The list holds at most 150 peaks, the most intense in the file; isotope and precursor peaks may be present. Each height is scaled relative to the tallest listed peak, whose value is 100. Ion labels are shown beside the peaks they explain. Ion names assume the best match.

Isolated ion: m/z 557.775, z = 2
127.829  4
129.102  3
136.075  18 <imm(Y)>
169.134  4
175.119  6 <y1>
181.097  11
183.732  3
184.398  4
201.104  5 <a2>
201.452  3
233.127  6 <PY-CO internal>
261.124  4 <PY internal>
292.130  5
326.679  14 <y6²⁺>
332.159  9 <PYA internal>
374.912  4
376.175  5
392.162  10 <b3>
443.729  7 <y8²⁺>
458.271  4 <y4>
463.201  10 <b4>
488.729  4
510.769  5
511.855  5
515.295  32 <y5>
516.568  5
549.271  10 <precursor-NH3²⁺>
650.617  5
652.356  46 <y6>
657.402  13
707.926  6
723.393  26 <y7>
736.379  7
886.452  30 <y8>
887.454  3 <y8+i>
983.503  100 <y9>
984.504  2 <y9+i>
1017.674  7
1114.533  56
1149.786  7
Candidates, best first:
- MPYAHGPSVR: 0.99
Modifications: none
Molecular formula: C49H75N15O13S
Monoisotopic mass: 1113.5389 Da
Cleavages seen: 7 of 9
Neutral mass: 1113.535 Da
Residues the ladder does not order: P7-V9

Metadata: Origin (species): Homo sapiens. The samples were not digested with a protease.